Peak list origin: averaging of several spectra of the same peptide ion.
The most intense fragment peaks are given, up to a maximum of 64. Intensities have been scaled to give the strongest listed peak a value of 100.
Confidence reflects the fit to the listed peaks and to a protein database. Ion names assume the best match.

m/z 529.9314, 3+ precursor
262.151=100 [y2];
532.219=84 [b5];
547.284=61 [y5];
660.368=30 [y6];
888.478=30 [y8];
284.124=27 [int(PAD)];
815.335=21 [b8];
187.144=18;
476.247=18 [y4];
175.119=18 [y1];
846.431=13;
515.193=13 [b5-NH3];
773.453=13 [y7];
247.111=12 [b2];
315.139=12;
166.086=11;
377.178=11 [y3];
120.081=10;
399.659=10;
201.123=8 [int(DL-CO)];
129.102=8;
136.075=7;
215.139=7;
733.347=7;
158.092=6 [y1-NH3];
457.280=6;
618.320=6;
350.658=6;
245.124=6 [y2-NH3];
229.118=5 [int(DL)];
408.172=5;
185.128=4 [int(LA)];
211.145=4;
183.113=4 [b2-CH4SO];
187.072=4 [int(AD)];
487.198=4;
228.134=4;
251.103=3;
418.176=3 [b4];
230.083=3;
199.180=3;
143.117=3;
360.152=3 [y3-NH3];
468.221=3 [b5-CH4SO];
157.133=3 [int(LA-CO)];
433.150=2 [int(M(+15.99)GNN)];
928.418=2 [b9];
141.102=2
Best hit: VM(+15.99)GNNPADLLAVDSR
Certainty: almost certain
Modified residues: oxidation on M2 | Formula: C65H110N20O24S | Monoisotopic mass: 1586.7723 Da | Bonds covered: 11 of 14 | Taxon: Homo sapiens

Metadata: The sample analysed here came from Homo sapiens. Fragmentation method: HCD.